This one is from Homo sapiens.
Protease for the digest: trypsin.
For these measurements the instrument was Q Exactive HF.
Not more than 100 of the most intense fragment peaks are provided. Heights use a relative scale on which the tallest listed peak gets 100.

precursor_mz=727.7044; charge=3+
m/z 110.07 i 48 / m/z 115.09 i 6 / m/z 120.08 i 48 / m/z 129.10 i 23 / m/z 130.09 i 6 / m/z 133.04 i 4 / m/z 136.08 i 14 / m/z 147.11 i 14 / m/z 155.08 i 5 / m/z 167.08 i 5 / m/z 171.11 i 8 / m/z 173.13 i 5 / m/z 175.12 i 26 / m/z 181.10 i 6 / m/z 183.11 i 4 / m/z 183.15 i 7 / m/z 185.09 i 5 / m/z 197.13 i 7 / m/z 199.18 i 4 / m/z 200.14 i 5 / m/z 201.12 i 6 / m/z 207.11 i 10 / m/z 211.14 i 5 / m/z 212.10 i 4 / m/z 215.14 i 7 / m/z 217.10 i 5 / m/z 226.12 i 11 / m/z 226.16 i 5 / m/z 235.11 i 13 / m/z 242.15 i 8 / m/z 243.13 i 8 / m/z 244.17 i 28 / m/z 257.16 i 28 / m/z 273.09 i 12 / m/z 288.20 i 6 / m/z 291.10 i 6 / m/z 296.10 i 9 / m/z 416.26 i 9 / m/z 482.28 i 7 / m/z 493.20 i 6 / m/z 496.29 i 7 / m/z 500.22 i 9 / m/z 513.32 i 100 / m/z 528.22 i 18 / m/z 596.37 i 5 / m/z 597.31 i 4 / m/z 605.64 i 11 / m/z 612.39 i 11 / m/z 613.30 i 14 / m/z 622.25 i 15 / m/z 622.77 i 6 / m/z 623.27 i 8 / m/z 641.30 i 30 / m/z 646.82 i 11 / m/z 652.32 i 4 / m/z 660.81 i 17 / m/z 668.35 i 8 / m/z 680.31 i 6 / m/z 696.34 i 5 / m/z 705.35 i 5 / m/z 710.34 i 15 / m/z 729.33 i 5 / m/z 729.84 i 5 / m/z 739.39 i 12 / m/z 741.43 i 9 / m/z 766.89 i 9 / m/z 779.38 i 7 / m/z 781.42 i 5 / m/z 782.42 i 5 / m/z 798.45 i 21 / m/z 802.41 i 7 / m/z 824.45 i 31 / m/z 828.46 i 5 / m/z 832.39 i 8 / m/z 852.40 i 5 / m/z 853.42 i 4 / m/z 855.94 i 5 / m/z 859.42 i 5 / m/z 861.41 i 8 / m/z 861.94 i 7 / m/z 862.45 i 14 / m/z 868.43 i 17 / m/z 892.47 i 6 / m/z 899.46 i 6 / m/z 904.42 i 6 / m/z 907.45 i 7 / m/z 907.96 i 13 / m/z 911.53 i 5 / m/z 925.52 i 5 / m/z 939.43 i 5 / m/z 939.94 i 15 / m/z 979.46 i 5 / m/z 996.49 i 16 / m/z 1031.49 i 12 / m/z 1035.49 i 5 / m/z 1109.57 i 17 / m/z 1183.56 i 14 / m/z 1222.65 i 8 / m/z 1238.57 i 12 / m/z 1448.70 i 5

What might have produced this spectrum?
(+42.01)-TM(+15.99)IQSPSGVILQEAADVHAR (90%)

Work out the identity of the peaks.
175.12 = y1 | 482.28 = y4 | 597.31 = y5 | 668.35 = y6 | 739.39 = y7 | 868.43 = y8 | 996.49 = y9 | 1109.57 = y10 | 1222.65 = y11 | 291.10 = b2 | 979.46 = y9-NH3 | 273.09 = b2-H2O | 110.07 = H immonium

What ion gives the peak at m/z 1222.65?
m/z 1222.65 is labelled y11, which refers to the last 11 residues (ILQEAADVHAR), charge 1+.